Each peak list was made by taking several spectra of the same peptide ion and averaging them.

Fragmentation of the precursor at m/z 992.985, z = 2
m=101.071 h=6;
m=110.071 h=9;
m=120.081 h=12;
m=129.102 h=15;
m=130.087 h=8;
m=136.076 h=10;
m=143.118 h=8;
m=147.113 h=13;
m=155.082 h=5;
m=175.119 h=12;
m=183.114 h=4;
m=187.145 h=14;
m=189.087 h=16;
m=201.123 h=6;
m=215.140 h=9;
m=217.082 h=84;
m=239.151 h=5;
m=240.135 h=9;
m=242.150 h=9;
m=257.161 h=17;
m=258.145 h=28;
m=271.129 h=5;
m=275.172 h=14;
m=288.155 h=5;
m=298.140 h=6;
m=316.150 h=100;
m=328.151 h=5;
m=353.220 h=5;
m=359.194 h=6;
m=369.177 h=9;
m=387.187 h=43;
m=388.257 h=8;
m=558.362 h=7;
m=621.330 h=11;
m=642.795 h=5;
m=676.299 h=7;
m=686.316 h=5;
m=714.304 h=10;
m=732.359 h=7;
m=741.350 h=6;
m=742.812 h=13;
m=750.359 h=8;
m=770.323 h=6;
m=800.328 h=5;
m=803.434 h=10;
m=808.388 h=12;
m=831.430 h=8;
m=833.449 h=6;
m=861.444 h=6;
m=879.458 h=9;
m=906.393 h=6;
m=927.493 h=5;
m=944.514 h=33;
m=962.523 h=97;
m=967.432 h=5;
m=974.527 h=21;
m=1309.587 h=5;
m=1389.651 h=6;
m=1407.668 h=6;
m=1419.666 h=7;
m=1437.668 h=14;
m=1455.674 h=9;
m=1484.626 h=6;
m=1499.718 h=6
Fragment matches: 147.113 [y1 +K]; 275.172 [y2 +Q]; 388.257 [y3 +I]; 558.362 [y5 +GI]; 1499.718 [y14]; 750.359 [y14 2+]; 217.082 [b2 +SE]; 316.150 [b3 +V]; 387.187 [b4 +A]; 1484.626 [b15]; 129.102 [y1-H2O]; 130.087 [y1-NH3]; 257.161 [y2-H2O]; 258.145 [y2-NH3]; 741.350 [y14-H2O 2+]; 298.140 [b3-H2O]; 369.177 [b4-H2O]; 189.087 [a2]; 288.155 [a3]; 359.194 [a4]; 155.082 [internal-PG]; 242.150 [internal-IQ]; 101.071 [immonium Q]; 120.081 [immonium F]
Best match: SEVAVPGIDASTFDGIIQK with a potassium ion in place of a proton (+37.956 Da) (unlocalised)
P(correct): 0.99
Source protein: Peroxiredoxin OsmC (osmC, P0C0L2)
Position in protein: 102-120
Species: Escherichia coli

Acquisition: Species sampled: Escherichia coli. The data were collected using HCD fragmentation.